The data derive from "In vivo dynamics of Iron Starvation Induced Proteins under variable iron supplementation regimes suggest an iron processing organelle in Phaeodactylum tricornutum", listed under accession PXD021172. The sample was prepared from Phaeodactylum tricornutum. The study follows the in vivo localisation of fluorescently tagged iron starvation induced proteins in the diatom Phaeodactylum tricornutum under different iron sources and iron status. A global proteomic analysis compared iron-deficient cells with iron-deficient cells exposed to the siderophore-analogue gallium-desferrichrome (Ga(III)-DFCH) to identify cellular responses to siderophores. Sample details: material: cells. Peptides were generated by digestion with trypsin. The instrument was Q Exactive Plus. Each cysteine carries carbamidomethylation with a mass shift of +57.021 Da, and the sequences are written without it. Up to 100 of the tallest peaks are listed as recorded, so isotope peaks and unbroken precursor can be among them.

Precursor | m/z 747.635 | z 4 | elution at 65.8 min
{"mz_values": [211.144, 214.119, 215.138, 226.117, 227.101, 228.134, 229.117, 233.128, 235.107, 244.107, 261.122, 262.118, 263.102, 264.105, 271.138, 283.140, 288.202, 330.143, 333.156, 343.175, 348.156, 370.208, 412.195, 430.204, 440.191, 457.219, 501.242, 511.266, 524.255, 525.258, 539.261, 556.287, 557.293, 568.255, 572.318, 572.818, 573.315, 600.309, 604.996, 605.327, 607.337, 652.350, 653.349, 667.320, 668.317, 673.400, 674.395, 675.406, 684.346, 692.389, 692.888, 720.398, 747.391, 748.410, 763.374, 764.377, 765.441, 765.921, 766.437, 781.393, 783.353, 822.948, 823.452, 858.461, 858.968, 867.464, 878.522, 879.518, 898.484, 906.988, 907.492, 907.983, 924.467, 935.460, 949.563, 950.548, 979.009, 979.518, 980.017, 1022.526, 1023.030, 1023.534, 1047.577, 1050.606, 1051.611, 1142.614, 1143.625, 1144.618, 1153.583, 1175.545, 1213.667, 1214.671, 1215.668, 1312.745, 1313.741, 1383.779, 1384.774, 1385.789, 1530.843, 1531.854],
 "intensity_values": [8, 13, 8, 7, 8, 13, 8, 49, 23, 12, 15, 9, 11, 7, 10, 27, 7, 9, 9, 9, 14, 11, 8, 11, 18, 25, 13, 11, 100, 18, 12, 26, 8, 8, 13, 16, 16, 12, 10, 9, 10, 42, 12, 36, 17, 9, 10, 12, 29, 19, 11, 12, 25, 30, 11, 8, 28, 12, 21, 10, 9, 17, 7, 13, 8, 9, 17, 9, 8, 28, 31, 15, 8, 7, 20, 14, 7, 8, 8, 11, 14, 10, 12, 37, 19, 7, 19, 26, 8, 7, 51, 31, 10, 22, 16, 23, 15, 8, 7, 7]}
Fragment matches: 214.12 internal-VN, 226.12 internal-QP, 228.13 internal-VQ, 233.13 internal-PY-CO, 244.11 b2+, 261.12 internal-PY, 262.12 internal-NF, 271.14 internal-GVN, 283.14 internal-PAN, 330.14 internal-PYS-H2O, 333.16 internal-ANF, 343.18 b3+, 348.16 internal-PYS, 370.21 internal-GVNV, 430.20 internal-PANF, 440.19 b4-NH3+, 457.22 b4+, 501.24 internal-PANFA, 524.26 y4+, 525.26 y4+ isotope, 539.26 b5-NH3+, 556.29 b5+, 557.29 b5+ isotope, 600.31 internal-PANFAV, 605.00 y16+++, 605.33 y16+++ isotope, 607.34 y10++, 652.35 y5+, 653.35 y5+ isotope, 667.32 b6-NH3+, 668.32 b6-NH3+ isotope, 684.35 b6+, 692.39 y12++, 692.89 y12++ isotope, 763.37 b7-H2O+, 764.38 b7-H2O+ isotope, 765.44 y6+, 765.92 y13++, 781.39 b7+, 822.95 y14++, 823.45 y14++ isotope, 858.46 y15++, 858.97 y15++ isotope, 878.52 y7+, 879.52 y7+ isotope, 898.48 y16-NH3++, 906.99 y16++, 907.49 y16++ isotope, 949.56 y8+, 979.01 y18++, 979.52 y18++ isotope, 980.02 y18++ 2nd isotope, 1022.53 y19++, 1023.03 y19++ isotope, 1023.53 y19++ 2nd isotope, 1050.61 y9+, 1051.61 y9+ isotope, 1175.55 b11+, 1213.67 y10+, 1214.67 y10+ isotope, 1215.67 y10+ 2nd isotope, 1312.75 y11+, 1313.74 y11+ isotope, 1383.78 y12+, 1384.77 y12+ isotope, 1385.79 y12+ 2nd isotope, 1530.84 y13+, 1531.85 y13+ isotope
Best match: WGVNVQPYSGSPANFAVYTALLKPHDR
Confidence: secure
Mods: none; Explained intensity: 74%; Backbone bonds with an ion: 21 of 26; Taxon: Phaeodactylum tricornutum